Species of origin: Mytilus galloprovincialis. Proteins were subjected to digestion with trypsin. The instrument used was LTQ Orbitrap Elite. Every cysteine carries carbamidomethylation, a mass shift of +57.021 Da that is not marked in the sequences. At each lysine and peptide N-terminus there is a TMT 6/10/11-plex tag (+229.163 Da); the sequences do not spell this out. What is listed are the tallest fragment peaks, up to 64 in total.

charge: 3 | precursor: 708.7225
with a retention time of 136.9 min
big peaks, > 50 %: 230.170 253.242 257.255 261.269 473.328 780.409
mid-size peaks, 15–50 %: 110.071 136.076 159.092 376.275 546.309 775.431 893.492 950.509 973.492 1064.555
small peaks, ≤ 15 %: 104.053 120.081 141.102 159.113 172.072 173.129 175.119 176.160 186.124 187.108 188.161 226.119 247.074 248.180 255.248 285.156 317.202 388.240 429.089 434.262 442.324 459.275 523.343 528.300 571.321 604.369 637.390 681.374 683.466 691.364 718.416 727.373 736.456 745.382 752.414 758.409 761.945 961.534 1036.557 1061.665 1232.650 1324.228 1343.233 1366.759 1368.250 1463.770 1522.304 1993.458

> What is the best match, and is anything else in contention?
SAASYALGNVSVGNMPK
ID confidence: high

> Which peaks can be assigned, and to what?
* 376.275 = y1+
* 473.328 = y2+
* 604.369 = y3+
* 718.416 = y4+
* 775.431 = y5+
* 961.534 = y7+
* 317.202 = b1+
* 388.240 = b2+
* 459.275 = b3+
* 546.309 = b4+
* 780.409 = b6+
* 893.492 = b7+
* 950.509 = b8+
* 1064.555 = b9+
* 758.409 = y5-NH3+
* 528.300 = b4-H2O+
* 691.364 = b5-H2O+
* 1232.650 = b11-H2O+
* 752.414 = a6+
* 1036.557 = a9+
* 159.113 = int(VS-CO)
* 172.072 = int(GN)
* 187.108 = int(VS)
* 285.156 = int(LGN)
* 104.053 = immonium M
* 136.076 = immonium Y
* 230.170 = cleaved tag

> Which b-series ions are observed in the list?
b1, b2, b3, b4, b6, b7, b8 and b9.

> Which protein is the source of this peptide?
Cullin-associated NEDD8-dissociated protein 1 (MGAL_10B048999, A0A8B6GZC3), residues 840 to 856 (other genes whose proteins hold it: 1).

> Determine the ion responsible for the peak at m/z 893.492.
Ion: b7+. m/z: 893.492. Corresponds to the first 7 residues (SAASYAL), charge 1+.

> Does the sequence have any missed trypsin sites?
Missed cleavages: none.